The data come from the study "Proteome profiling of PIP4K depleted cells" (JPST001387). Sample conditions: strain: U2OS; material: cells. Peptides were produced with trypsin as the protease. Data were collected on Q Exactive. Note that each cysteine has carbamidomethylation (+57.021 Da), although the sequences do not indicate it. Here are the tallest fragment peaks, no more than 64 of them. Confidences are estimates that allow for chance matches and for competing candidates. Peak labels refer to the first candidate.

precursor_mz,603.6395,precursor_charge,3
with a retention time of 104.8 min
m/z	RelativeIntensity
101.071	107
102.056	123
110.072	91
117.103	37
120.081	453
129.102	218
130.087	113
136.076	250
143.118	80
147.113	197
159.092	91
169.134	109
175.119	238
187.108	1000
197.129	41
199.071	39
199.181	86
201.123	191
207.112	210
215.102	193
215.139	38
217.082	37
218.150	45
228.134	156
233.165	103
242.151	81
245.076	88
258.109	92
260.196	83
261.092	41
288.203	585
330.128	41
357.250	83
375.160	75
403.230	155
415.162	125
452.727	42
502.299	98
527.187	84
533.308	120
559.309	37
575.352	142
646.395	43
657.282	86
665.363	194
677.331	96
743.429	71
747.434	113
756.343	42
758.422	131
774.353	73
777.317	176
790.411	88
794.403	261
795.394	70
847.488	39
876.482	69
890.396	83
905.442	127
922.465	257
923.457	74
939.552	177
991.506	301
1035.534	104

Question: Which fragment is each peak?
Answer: [(175.119, "y1"), (288.203, "y2"), (403.230, "y3"), (502.299, "y4"), (665.363, "y5"), (794.403, "y6"), (922.465, "y7"), (228.134, "b2"), (905.442, "y7-NH3"), (452.727, "y7-H2O++"), (657.282, "b7-H2O"), (101.071, "imm Q"), (102.056, "imm E"), (136.076, "imm Y")]

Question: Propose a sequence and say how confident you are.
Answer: VQSGSESVIQEYVDLR
Est. probability: 0.99
Likely co-fragmented peptide: DVDETISWIK (2+), giving y1 147.113, b2 215.102, y2 260.196, b3 330.128, y4 533.308, y5 646.395, y7 876.482, y8 991.506